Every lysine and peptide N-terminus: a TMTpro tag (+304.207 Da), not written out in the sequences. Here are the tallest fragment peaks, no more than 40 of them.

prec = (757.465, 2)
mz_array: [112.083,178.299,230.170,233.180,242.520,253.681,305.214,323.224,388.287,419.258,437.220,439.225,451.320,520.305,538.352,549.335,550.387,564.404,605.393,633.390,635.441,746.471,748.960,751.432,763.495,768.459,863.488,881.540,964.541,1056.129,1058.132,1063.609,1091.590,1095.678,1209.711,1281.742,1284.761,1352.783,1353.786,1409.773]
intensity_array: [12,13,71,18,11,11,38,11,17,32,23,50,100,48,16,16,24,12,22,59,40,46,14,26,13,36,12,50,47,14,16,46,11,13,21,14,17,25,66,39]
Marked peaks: tag ion (305.214), b1+ (419.258), y1+ (451.320), b2+ (520.305), y2+ (550.387), a3+ (605.393), b3+ (633.390), b4+ (746.471), y3-NH3+ (751.432), y3+ (768.459), y4+ (881.540), b5+ (964.541), b6+ (1063.609), y6+ (1095.678)
Candidate peptides:
- NTILW[+31.9898]VK - 90%
Modified residues: dioxidation on W5
Formula: C58[13C]14H118N12[15N]4O18
Share of listed intensity explained: 50%
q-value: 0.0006
Species: Mus musculus
Observed mass: 1512.915 Da
Stretches of unproven order: none

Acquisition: Species of origin: Mus musculus. Experimental condition: strain: C57BL/6J; genotype: wild type; mixed in run: ages 6, 15, 24 and 30 months. The digestion used trypsin. The data come from Orbitrap Fusion Lumos.